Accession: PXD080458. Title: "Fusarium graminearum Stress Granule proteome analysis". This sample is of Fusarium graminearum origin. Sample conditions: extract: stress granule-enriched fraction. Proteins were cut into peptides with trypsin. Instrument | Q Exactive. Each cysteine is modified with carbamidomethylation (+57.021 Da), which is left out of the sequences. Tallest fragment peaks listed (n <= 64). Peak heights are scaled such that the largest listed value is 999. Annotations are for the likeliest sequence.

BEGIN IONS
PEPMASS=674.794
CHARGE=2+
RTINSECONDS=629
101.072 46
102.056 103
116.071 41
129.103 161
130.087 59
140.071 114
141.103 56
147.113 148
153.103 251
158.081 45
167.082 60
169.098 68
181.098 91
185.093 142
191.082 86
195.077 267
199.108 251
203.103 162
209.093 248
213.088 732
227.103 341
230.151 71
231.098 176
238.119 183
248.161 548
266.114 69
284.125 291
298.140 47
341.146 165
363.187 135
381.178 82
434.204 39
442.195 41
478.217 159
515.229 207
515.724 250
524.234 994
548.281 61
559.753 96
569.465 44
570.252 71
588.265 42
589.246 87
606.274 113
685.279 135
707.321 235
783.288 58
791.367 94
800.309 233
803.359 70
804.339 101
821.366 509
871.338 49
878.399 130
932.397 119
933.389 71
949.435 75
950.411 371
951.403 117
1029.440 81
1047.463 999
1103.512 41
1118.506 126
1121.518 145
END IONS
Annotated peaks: y1 +K at 147.113 | y2 +T at 248.161 | y3 +D at 363.187 | y4 +D at 478.217 | y5 +Q at 606.274 | y6 +T at 707.321 | y7 +N at 821.366 | y8 +E at 950.411 | y9 +P at 1047.463 | y9²⁺ at 524.234 | y10 +A at 1118.506 | y10²⁺ at 559.753 | b2 +ET at 231.098 | y1-H2O at 129.103 | y1-NH3 at 130.087 | y2-H2O at 230.151 | y5-H2O at 588.265 | y5-NH3 at 589.246 | y7-H2O at 803.359 | y7-NH3 at 804.339 | y8-H2O at 932.397 | y8-NH3 at 933.389 | y9-H2O²⁺ at 515.229 | y9-NH3²⁺ at 515.724 | b2-H2O at 213.088 | b3-H2O at 284.125 | b4-H2O at 381.178 | a1 at 102.056 | a2 at 203.103 | int AP-CO at 141.103 | int AP at 169.098 | int PE-CO at 199.108 | int PE-H2O at 209.093 | int PE at 227.103 | int APE at 298.140 | int PEN at 341.146 | int PENT at 442.195 | int PENTQ at 570.252 | int PENTQD at 685.279 | imm. Q at 101.072
Best match: ETAPENTQDDTK
Reliability: 99%
Mods: none
Elemental formula: C53H85N15O26
Bond coverage: 10 of 11
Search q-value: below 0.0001
Order not fixed by the main ion series: E1-T2